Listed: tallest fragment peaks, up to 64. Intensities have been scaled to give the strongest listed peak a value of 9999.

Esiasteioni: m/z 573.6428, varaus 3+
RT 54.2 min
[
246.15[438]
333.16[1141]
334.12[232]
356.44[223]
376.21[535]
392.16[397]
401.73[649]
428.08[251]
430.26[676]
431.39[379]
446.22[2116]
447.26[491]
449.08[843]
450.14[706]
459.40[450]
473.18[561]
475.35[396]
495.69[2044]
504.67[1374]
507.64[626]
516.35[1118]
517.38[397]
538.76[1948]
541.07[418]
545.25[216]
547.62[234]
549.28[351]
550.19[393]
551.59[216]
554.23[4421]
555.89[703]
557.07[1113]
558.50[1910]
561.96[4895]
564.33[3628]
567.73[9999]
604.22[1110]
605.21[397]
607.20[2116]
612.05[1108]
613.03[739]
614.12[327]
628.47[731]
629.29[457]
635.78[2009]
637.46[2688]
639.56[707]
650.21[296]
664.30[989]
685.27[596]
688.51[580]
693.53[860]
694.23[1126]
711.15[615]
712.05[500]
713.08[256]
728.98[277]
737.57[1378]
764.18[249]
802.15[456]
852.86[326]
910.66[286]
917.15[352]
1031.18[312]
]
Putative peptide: [TMT6plex]-SLSSPTDNLELSAR
Match probability: 99%
Modified residues: a TMT 6/10/11-plex tag on the N-terminus
Precursor mass error: +1.0 ppm
Matched intensity: 36%
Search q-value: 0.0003
Observed mass: 1717.907 Da
Stretches of unproven order: S1-L2, P5-N8, L9-E10, A13-R14
Peak labels: 246.15 y2 | 333.16 y3 | 430.26 b2 | 446.22 y4 | 447.26 y4 isotope | 516.35 b8++ | 558.50 y10++ | 567.73 precursor-H2O+++ | 604.22 b4 | 605.21 b4 isotope | 637.46 b10++ | 694.23 b11++ | 737.57 b12++

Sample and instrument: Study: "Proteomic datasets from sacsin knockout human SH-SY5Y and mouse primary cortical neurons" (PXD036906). This one is from Mus musculus. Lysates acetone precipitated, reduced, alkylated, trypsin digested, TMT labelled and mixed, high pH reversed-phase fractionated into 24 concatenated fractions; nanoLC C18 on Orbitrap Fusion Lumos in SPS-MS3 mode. The digestion used trypsin. Fragmented by CID. Low-resolution MS/MS; allow 0.5 m/z on fragment masses.